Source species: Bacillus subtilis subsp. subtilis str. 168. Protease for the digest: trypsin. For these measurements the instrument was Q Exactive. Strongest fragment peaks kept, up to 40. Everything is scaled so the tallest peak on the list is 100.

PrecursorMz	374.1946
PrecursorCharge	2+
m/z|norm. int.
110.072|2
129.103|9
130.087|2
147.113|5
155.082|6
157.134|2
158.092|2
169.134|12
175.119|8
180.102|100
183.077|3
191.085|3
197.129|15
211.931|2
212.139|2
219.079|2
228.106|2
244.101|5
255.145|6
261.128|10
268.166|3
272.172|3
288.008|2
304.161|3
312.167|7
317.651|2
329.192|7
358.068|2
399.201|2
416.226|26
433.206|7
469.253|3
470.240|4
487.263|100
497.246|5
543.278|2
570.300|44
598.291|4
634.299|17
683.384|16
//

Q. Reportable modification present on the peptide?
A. Yes. Reportable: oxidation on M2.

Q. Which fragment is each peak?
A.
175.119: y1
272.172: y2
329.192: y3
416.226: y4
487.263: y5
634.299: y6
317.651: y6^2+
261.128: b2
158.092: y1-17
255.145: y2-17
312.167: y3-17
399.201: y4-17
469.253: y5-18
470.240: y5-17
570.300: y6-64
197.129: b2-64
268.166: b3-64
155.082: int GP
191.085: int M[Oxidation]A-28
219.079: int M[Oxidation]A

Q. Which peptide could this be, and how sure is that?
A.
1. LM[Oxidation]ASGPR: near certain